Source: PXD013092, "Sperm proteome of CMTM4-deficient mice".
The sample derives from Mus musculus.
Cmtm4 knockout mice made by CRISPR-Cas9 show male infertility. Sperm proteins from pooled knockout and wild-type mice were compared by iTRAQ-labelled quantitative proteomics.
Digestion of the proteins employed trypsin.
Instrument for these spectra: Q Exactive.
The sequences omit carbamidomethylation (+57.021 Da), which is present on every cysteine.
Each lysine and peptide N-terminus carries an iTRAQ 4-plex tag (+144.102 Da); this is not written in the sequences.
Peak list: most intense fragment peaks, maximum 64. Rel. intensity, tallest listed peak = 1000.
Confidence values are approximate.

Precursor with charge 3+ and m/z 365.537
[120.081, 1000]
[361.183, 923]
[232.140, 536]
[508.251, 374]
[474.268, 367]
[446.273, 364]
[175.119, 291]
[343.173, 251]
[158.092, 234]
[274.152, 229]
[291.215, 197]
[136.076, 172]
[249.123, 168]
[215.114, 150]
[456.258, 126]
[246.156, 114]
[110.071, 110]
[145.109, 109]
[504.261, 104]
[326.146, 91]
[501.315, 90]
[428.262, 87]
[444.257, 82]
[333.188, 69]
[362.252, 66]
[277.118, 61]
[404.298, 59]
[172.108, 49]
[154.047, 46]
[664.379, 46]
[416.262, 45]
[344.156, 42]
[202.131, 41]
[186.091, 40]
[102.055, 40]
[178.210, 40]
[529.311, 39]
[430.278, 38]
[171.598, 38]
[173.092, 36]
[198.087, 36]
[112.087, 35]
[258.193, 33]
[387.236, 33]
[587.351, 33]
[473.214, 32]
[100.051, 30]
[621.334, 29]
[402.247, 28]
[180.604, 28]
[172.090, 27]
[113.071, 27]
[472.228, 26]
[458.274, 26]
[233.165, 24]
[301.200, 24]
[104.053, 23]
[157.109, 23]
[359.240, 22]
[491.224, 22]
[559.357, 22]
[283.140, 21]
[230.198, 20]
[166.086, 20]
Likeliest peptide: ESLLFEGR (high, 99%)
Modifications: only the fixed ones
Molecular formula: C46[13C]3H79N12[15N]O15
Intensity explained: 74%
Bonds covered: 6 of 7
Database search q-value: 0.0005
Observed mass: 1093.589 Da
Fragment matches: 102.055 imm(E); 112.087 imm(R-NH3); 120.081 imm(F); 145.109 cleaved tag; 157.109 y1-H2O; 158.092 y1-NH3; 172.090 y3-H2O++; 175.119 y1; 215.114 y2-NH3; 232.140 y2; 246.156 a1; 249.123 internal FE-CO; 274.152 b1; 277.118 internal FE; 333.188 a2; 343.173 b2-H2O; 344.156 y3-NH3; 361.183 b2; 446.273 a3; 456.258 b3-H2O; 474.268 b3; 491.224 y4-NH3; 508.251 y4; 559.357 a4; 587.351 b4; 621.334 y5